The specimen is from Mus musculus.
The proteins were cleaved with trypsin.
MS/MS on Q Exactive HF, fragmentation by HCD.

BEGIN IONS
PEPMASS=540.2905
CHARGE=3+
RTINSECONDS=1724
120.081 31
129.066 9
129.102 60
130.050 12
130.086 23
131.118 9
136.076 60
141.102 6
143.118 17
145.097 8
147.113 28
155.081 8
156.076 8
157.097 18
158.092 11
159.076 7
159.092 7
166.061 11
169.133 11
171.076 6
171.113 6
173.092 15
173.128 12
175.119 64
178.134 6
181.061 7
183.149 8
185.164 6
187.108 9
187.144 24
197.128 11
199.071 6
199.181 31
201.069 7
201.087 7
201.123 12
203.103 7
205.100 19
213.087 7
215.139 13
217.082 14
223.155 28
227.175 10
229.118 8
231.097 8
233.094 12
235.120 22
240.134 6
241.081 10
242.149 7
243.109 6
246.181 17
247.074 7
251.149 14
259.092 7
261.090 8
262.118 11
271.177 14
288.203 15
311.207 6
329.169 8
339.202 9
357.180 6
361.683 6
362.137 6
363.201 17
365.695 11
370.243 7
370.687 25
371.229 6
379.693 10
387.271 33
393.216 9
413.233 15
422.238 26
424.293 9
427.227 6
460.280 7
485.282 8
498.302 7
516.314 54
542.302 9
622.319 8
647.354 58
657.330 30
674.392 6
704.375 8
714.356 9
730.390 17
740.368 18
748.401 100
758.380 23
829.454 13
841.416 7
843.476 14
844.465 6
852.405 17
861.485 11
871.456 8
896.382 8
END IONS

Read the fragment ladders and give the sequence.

The precursor at m/z 540.2905, charge 3+, has a neutral mass of 1617.850 Da.

The y series goes from the C-terminus, and its starting value is water plus a proton (19.018):
y1 175.119: +156.101 = R
y2 288.203: +113.084 = L/I
y3 387.271: +99.068 = V
y4 516.314: +129.043 = E
y5 647.354: +131.040 = M
y6 748.401: +101.047 = T
y7 861.485: +113.084 = L/I
End of the y ladder to MH+: 757.37 = an unresolved gap

b ions in order from the N-terminus, measured from a proton (1.007):
b 485.282: +484.275 = an unresolved gap
b 542.302: +57.020 = G
b 657.330: +115.028 = D
b 758.380: +101.050 = T
b 871.456: +113.076 = L/I

Combined: {484.275}GDTLTMEVLR. These steps give only the mass of each gap. Mass does not tell L from I, so L stands for either.

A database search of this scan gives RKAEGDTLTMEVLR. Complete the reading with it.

- RKAE: calculated 484.276, observed 484.275
Peptide mass: 1617.851 Da (calculated).

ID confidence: 0.99
Assignments:
748.401 → y6
175.119 → y1
647.354 → y5
516.314 → y4
387.271 → y3
657.330 → b6
422.238 → y7-H2O++
370.687 → b7-H2O++
758.380 → b7
740.368 → b7-H2O
730.390 → y6-H2O
288.203 → y2
271.177 → y2-NH3
843.476 → y7-H2O
365.695 → y6-H2O++
861.485 → y7
158.092 → y1-NH3
379.693 → b7++
714.356 → b13-NH3++
542.302 → b5
329.169 → b6++
871.456 → b8
485.282 → b4
498.302 → y4-H2O
370.243 → y3-NH3
362.137 → int. TME
844.465 → y7-NH3
427.227 → b8-H2O++